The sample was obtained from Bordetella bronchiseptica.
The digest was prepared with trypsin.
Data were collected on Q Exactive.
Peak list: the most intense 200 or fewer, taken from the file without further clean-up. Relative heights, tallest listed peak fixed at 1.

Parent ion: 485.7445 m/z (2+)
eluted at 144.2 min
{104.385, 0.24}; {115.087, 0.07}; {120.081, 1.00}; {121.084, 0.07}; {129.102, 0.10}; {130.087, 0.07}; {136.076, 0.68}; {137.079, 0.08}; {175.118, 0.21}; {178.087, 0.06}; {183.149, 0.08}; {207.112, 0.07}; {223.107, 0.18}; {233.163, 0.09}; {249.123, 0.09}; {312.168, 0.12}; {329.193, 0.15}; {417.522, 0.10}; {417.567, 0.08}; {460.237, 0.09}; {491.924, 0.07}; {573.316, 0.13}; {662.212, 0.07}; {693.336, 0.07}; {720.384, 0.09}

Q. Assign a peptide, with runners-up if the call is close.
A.
#1 YSFLMPGR (99%)

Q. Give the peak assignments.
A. 120.081 Imm-F | 136.076 Imm-Y | 175.118 y1 | 223.107 a2 | 329.193 y3 | 573.316 y5 | 312.168 y3-NH3 | 720.384 y6 | 460.237 y4 | 137.079 Imm-Y isotope | 121.084 Imm-F isotope